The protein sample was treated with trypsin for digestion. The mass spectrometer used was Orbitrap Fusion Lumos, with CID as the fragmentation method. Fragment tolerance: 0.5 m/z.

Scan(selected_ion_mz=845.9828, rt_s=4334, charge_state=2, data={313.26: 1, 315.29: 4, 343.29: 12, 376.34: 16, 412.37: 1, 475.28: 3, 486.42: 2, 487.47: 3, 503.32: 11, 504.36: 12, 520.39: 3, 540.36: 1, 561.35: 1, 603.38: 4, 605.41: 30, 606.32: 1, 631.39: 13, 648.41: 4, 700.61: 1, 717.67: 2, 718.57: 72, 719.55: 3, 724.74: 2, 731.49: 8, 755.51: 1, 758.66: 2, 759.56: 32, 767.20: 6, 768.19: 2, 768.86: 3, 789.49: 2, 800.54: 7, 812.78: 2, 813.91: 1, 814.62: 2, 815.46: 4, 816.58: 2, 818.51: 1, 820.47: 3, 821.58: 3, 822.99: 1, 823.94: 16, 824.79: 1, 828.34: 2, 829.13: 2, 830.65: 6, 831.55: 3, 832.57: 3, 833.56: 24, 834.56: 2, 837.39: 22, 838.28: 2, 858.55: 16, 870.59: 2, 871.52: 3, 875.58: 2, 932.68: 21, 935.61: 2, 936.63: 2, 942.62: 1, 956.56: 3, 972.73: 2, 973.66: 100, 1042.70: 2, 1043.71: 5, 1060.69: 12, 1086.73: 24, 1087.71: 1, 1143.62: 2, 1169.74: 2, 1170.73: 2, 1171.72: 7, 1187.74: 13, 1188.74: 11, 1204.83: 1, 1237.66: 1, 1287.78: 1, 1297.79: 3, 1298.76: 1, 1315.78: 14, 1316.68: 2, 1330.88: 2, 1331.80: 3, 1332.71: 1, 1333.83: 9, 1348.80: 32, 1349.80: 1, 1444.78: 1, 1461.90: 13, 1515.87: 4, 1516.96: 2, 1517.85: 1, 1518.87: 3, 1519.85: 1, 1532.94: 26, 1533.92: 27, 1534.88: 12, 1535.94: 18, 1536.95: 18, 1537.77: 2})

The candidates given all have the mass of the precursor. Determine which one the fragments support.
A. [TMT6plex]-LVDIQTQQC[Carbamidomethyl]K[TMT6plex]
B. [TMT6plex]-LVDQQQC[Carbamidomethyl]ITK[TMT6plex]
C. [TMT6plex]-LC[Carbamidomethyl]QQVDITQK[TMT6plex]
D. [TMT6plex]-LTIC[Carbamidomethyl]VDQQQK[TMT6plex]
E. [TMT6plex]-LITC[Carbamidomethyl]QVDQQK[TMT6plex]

C, [TMT6plex]-LC[Carbamidomethyl]QQVDITQK[TMT6plex].

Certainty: confident
Identified fragments: 376.34: y1, 504.36: y2, 605.41: y3, 718.57: y4, 833.56: y5, 932.68: y6, 1060.69: y7, 1188.74: y8, 1348.80: y9, 343.29: b1, 503.32: b2, 631.39: b3, 759.56: b4, 858.55: b5, 973.66: b6, 1086.73: b7, 1187.74: b8, 1315.78: b9, 486.42: y2-H2O, 487.47: y2-NH3, 815.46: y5-H2O, 1042.70: y7-H2O, 1043.71: y7-NH3, 1171.72: y8-NH3, 1331.80: y9-NH3, 956.56: b6-NH3, 1297.79: b9-H2O, 315.29: a1, 475.28: a2, 603.38: a3, 731.49: a4, 606.32: y3+i, 719.55: y4+i, 834.56: y5+i, 1087.71: b7+i, 1316.68: b9+i, 1332.71: y9-NH3+i, 1349.80: y9+i